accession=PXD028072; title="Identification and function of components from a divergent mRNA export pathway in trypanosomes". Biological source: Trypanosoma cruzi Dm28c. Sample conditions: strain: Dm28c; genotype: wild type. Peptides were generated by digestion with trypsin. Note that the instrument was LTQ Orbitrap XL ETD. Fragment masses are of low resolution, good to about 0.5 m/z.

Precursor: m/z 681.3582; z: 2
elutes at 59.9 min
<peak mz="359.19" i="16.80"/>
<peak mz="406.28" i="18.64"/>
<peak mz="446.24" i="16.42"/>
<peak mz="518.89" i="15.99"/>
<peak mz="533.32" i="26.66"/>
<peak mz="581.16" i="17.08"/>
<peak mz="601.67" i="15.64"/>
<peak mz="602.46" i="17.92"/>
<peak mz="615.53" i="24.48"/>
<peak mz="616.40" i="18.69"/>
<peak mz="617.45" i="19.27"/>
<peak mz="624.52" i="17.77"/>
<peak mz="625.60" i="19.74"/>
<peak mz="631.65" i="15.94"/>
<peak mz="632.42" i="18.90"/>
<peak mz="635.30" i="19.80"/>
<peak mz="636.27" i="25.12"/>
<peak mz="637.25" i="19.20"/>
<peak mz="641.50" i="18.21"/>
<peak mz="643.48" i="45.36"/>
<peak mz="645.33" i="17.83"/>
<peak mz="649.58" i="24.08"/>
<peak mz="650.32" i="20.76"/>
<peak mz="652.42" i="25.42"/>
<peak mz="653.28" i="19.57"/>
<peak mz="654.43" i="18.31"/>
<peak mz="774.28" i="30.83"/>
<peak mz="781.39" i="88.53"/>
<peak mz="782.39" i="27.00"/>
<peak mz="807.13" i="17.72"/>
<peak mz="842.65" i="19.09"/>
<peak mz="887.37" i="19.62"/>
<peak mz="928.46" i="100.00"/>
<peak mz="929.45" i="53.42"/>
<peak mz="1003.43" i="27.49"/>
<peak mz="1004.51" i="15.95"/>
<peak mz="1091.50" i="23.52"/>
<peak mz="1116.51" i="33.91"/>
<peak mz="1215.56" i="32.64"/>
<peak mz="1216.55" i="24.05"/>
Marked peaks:
y3	359.19
y4	446.24
y5	533.32
b5	581.16
y7	781.39
y7+i	782.39
y8	928.46
y8+i	929.45
b9	1003.43
b9+i	1004.51
y9	1091.50
b10	1116.51
b11	1215.56
b11+i	1216.55
Possible identities:
1. VGNYFTFSSLVK (almost certain)
Mods: none; Molecular formula: C65H96N14O18; Calculated mass: 1360.7027 Da; Bond coverage: 8 of 11; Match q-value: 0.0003; Protein: Cilia- and flagella-associated protein 43 (TCDM_09738, V5APD7); Taxon: Trypanosoma cruzi